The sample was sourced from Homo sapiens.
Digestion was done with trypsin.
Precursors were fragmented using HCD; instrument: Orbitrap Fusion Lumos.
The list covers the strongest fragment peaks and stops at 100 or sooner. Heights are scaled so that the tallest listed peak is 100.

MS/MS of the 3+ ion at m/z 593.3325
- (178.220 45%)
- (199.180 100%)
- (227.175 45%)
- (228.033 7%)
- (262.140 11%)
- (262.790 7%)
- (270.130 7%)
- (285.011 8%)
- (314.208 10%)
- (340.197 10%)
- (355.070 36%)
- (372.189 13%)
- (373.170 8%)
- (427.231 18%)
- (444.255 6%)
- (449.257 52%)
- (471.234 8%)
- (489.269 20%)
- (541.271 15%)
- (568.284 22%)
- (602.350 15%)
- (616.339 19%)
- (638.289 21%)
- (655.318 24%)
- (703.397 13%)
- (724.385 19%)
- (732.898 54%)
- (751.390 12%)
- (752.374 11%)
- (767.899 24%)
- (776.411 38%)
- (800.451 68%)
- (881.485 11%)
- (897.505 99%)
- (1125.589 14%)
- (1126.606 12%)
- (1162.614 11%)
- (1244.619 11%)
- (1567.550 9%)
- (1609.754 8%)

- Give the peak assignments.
  a2 199.18
b2 227.18
y2 262.14
b3 314.21
int(PK[+114.0429]) 340.20
y3-18 372.19
y3-17 373.17
int(SPK[+114.0429]) 427.23
y8^2 449.26
int(K[+114.0429]NN) 471.23
y4 489.27
int(SPK[+114.0429]N) 541.27
int(PK[+114.0429]NN) 568.28
y5 602.35
y6 703.40
y12-17^2 724.39
y12^2 732.90
y13-17^2 767.90
y13^2 776.41
y7 800.45
b7 881.49
y8 897.51
y10 1125.59

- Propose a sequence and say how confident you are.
  IISPK[+114.0429]NNPPTIVQDK
Assignment confidence: secure, 99%
Alternatives: none found

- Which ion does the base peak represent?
  m/z 199.180 is due to a2, that is, the first 2 residues (II), charge 1+, minus CO.

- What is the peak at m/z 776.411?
  m/z 776.411, ion y13^2, the last 13 residues (SPKNNPPTIVQDK), charge 2+.

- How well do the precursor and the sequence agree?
  +1.3 ppm, based on a calculated m/z of 593.3317.

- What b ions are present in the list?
  b2, b3 and b7.